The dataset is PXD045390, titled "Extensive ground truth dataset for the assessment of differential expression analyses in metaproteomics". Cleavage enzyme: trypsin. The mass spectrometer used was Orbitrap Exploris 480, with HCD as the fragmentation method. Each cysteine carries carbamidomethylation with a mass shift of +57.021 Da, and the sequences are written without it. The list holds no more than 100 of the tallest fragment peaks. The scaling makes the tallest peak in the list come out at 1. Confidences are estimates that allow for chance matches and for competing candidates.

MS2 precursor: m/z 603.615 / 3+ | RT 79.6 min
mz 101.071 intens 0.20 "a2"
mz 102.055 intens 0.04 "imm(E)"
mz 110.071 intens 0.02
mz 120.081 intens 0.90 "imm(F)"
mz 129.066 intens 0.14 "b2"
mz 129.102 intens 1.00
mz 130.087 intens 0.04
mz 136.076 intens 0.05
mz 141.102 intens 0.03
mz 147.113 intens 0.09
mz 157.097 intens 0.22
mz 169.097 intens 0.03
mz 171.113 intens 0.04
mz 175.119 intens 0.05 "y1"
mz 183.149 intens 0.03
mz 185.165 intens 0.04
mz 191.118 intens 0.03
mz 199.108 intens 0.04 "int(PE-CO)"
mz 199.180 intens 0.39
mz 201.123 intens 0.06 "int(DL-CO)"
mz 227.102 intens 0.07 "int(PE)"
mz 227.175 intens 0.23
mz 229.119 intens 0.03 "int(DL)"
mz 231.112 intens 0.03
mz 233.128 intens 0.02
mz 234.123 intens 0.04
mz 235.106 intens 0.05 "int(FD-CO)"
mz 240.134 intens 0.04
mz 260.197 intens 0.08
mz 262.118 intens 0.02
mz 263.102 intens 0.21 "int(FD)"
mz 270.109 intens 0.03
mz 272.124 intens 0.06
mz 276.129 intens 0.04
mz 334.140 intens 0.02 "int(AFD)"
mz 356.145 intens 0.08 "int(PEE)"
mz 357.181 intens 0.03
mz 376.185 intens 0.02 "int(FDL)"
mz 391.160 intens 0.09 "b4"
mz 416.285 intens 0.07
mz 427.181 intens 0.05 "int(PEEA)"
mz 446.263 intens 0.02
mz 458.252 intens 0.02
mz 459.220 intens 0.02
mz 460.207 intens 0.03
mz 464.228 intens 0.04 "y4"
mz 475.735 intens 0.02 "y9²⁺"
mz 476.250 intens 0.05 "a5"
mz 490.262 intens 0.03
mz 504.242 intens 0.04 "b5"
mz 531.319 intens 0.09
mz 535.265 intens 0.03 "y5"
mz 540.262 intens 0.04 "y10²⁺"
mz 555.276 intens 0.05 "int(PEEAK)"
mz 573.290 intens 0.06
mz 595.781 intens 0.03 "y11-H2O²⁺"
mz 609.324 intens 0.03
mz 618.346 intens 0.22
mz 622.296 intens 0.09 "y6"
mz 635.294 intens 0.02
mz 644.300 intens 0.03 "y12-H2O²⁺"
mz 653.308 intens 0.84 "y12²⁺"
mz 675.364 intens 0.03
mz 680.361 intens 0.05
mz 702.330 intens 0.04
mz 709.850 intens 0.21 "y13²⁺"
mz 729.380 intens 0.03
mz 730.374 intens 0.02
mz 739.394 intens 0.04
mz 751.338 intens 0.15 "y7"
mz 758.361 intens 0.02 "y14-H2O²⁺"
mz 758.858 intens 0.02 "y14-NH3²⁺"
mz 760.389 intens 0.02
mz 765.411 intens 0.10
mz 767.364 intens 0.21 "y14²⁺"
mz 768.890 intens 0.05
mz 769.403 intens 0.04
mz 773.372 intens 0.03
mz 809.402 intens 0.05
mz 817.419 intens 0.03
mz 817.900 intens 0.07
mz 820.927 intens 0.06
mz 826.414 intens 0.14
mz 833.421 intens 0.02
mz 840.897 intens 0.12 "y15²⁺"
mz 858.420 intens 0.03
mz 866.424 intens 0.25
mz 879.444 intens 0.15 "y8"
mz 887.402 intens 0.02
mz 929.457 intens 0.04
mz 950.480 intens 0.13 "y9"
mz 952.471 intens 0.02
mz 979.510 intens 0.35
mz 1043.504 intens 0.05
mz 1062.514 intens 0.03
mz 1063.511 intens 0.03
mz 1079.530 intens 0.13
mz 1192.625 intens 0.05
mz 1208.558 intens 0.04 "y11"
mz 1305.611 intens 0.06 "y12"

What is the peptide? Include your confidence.
* GAFDLPEEAKESASAMR (90%)
Another precursor seems to contribute: LIIGEAYAVEK (2+), giving y1 at 147.113 | b2 at 227.175 | y4 at 446.263 | y5 at 609.324 | y6 at 680.361 | y7 at 809.402 | y8 at 866.424 | y9 at 979.510